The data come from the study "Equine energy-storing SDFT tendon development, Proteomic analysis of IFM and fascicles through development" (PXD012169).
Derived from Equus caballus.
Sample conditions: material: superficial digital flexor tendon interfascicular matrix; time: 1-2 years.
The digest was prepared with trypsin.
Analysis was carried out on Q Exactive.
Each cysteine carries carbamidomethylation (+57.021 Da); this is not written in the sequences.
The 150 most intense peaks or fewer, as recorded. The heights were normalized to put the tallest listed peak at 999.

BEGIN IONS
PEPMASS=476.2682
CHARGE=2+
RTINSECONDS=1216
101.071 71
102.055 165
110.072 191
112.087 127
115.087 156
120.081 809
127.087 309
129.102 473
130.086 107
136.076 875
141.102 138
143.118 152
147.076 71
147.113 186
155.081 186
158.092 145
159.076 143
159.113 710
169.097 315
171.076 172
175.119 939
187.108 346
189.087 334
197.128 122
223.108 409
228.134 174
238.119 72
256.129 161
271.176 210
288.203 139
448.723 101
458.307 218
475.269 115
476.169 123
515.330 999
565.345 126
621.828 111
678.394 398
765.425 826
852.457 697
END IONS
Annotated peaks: y1+ +R (175.119), y2+ +L (288.203), y4+ +GI (458.307), y5+ +G (515.330), y6+ +Y (678.394), y7+ +S (765.425), y8+ +S (852.457), b2+ +VS (187.108), y1-NH3+ (158.092), y2-NH3+ (271.176), b2-H2O+ (169.097), b3-H2O+ (256.129), a2+ (159.113), int(GGI) (228.134), immonium R-NH3 (112.087), immonium Y (136.076)
First choice: VSSYGGILR
Reliability: 0.99
Formula: C42H70N12O13
Matched intensity: 60%